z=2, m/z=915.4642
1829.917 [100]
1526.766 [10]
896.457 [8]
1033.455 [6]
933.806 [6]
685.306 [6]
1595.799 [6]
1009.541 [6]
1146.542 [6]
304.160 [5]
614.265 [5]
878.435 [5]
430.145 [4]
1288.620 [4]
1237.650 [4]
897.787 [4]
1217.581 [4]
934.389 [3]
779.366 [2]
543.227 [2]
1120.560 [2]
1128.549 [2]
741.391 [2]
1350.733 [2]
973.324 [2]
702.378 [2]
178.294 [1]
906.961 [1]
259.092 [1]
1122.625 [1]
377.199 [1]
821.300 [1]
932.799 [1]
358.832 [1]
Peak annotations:
ion	m/z
y_2	304.160
y_6	702.378
y_12^2+	741.391
y_7	896.457
y_8	1009.541
y_9	1122.625
b_9	1128.549
y_10	1237.650
y_11	1350.733
b_13	1526.766
precursor	1829.917
Candidate: AYNMLDIIH(cam)AVIDER
Probability: 90%
Formula: C80H128N22O25S | Monoisotopic mass: 1828.9142 Da | Precursor mass error: -0.2 ppm | Taxon: Mus musculus | Neutral mass: 1828.914 Da

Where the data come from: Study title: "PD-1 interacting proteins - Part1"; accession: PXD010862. The biological source of the sample is Mus musculus. The sample: material: CD4+ effector T cells; extract: Strep-Tactin affinity purification of PD-1 complexes. The protein sample was treated with trypsin for digestion. Source instrument: Orbitrap Fusion Lumos. The peak lists were processed by MaxQuant, which moves fragments of known charge to their 1+ m/z.